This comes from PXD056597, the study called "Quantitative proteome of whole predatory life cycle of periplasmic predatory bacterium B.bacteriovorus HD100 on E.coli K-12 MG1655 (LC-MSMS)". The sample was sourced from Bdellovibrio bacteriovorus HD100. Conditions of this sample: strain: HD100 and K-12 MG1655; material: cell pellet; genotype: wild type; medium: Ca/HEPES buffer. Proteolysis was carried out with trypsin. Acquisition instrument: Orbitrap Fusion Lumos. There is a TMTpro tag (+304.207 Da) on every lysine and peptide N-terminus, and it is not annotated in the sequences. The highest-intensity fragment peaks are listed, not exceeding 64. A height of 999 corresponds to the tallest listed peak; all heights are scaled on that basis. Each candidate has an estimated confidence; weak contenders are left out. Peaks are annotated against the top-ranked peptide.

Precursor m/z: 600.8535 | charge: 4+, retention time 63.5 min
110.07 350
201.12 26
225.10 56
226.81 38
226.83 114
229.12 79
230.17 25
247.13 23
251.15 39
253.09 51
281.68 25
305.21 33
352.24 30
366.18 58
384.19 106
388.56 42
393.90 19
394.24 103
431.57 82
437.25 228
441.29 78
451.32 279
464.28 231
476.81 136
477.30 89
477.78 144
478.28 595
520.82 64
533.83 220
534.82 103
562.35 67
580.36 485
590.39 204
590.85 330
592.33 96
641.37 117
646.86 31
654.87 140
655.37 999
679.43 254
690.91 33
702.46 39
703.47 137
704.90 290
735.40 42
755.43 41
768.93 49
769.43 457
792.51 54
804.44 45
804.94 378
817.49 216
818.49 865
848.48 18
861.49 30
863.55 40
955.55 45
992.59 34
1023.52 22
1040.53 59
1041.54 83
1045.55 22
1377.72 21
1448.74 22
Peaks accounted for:
451.32	y1
580.36	y2
679.43	y3
792.51	y4
863.55	y5
992.59	y6
441.29	b3 2+
476.81	b4 2+
533.83	b5 2+
590.85	b6 2+
655.37	b7 2+
704.90	b8 2+
769.43	b9 2+
804.94	b10 2+
861.49	b11 2+
562.35	y2-H2O
281.68	y2-H2O 2+
646.86	b7-NH3 2+
201.12	int. EV-CO
229.12	int. EV
305.21	cleaved tag
Suggested sequence: SKGANNEVEALVEK, 99%
Modifications: only the fixed ones
Precursor error: +0.3 ppm
Intensity explained: 47%
Cleavages seen: 11 of 13
Taxon: Bdellovibrio bacteriovorus
Order not fixed by the main ion series: S1-G3